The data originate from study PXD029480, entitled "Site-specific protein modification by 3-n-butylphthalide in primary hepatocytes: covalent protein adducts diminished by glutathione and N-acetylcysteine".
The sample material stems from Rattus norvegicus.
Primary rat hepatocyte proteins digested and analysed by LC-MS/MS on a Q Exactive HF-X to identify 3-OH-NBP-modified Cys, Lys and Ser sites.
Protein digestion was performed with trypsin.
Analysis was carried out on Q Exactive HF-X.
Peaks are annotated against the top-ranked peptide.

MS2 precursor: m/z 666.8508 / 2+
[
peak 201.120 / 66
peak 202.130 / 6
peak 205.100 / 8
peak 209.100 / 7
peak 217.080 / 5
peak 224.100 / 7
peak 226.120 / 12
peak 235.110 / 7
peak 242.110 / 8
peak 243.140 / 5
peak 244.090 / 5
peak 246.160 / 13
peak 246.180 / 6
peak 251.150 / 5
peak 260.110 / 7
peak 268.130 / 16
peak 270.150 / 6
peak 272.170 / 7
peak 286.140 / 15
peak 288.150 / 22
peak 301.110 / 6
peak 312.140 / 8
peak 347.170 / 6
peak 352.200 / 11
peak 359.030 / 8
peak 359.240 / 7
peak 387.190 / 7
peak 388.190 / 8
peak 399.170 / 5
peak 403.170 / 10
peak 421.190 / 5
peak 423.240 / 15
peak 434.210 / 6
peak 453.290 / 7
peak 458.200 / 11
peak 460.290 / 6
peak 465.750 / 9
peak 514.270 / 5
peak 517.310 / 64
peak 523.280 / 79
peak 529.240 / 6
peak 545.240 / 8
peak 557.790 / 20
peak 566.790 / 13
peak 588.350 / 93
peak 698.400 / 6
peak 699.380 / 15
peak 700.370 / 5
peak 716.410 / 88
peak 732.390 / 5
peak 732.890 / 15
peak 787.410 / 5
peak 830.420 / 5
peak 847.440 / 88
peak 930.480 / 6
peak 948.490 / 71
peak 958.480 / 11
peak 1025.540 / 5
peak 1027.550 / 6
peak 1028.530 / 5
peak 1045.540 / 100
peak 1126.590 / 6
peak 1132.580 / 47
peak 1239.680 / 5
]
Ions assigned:
246.160  y2
359.240  y3
460.290  y4
517.310  y5
588.350  y6
716.410  y7
847.440  y8
948.490  y9
1045.540  y10
523.280  y10++
1132.580  y11
566.790  y11++
201.120  b2
288.150  b3
698.400  y7-H2O
699.380  y7-NH3
830.420  y8-NH3
930.480  y9-H2O
465.750  y9-H2O++
1027.550  y10-H2O
1028.530  y10-NH3
514.270  y10-H2O++
557.790  y11-H2O++
270.150  b3-H2O
268.130  SPT-H2O internal
286.140  SPT internal
529.240  PTMQA internal
Putative peptide: SLSPTMQAGTIAR
P(correct): 0.99
Alternatives: n/a
Mass error: +0.2 ppm; Intensity explained: 76%; Backbone bonds with an ion: 10 of 12; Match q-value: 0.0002; Species: Rattus norvegicus; Peptide ends: one end was not made by the enzyme